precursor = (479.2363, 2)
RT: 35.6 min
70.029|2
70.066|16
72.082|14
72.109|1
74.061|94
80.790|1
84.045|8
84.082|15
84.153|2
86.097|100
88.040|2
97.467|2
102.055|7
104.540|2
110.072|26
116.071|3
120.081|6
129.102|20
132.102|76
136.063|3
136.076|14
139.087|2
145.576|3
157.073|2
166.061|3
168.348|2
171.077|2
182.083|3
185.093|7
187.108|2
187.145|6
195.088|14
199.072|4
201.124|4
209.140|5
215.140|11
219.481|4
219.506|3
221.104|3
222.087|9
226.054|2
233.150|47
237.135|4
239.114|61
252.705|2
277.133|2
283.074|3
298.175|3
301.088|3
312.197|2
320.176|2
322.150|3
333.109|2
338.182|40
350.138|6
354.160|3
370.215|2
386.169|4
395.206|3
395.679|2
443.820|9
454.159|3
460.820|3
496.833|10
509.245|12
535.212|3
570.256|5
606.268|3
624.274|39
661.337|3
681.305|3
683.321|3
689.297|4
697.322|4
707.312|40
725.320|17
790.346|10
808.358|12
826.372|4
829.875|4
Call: THVGNDTTL
Confidence in the match: 0.99
Elemental formula: C39H64N12O16; Explained intensity: 70%; Bonds covered: 7 of 8; Measured neutral mass: 956.458 Da; Residues whose order the peaks leave open: T1-H2
Peak assignments: Imm-V (72.08) | a1+ (74.06) | Imm-L/I (86.10) | Imm-D (88.04) | Imm-H (110.07) | y1+ (132.10) | HV-CO internal (209.14) | y2-H2O+ (215.14) | b2-H2O+ (221.10) | y2+ (233.15) | HV internal (237.14) | b2+ (239.11) | b3-H2O+ (320.18) | b3+ (338.18) | b7-H2O++ (354.16) | VGND internal (386.17) | b4+ (395.21) | b5+ (509.25) | b6-H2O+ (606.27) | b6+ (624.27) | b7-H2O+ (707.31) | b7+ (725.32) | b8-H2O+ (808.36) | b8+ (826.37)

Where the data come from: The biological source of the sample is Homo sapiens. Sample conditions: extract: MHC class I immunoprecipitated peptides. Take into account that no protease digestion was applied to these peptides. Acquisition instrument: orbitrap.